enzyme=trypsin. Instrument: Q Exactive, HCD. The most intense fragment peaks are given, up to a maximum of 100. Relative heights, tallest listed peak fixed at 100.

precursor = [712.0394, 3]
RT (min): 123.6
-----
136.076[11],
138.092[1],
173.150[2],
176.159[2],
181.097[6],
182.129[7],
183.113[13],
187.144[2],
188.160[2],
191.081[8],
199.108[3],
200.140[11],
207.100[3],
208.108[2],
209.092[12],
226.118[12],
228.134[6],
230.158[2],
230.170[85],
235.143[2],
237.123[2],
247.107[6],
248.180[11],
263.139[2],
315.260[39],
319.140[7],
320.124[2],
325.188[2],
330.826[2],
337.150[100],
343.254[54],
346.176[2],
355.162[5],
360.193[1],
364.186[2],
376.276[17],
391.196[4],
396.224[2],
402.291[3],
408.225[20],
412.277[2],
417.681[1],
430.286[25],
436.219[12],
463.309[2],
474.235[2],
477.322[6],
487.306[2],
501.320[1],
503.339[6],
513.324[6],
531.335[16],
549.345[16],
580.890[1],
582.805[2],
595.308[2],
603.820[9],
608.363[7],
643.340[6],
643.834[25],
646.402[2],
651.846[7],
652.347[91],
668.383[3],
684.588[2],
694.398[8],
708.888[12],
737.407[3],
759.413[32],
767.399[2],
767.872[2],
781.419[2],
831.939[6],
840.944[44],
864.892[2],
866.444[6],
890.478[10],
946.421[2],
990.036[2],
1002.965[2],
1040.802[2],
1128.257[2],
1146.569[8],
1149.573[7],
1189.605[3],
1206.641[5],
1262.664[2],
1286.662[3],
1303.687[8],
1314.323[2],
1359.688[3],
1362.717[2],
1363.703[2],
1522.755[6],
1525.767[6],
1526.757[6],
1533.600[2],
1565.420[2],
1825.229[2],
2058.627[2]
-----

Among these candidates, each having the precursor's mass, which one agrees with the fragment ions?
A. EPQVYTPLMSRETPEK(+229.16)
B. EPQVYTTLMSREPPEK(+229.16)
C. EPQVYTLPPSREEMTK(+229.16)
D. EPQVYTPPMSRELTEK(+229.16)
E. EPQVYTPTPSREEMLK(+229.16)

Choice C, EPQVYTLPPSREEMTK(+229.16). b and y ions matched: 9 for A, 6 for B, 15 for C, 6 for D and 6 for E.

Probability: 99%
Peak identities: 337.15 b3-H2O; 652.35 y9(2+); 230.17 whole tag; 840.94 y12(2+); 759.41 y11(2+); 643.83 y9-NH3(2+); 376.28 y1; 436.22 b4-H2O; 708.89 y10(2+); 209.09 b2-H2O; 226.12 int. PQ; 200.14 int. QV-CO; 136.08 immonium Y; 890.48 y13(2+); 603.82 y8(2+); 1303.69 y9; 608.36 y3; 1526.76 b13; 477.32 y2; 831.94 y12-H2O(2+); 228.13 int. QV; 866.44 y5; 643.34 y9-H2O(2+); 355.16 b3; 1206.64 y8; 391.20 int. QVY; 737.41 y4; 1286.66 y9-NH3; 199.11 a2; 1189.61 y8-NH3; 325.19 int. PQV; 346.18 int. VYT-H2O; 235.14 int. VY-CO; 230.16 y2-H2O(2+); 595.31 y8-NH3(2+); 364.19 int. VYT; 263.14 int. VY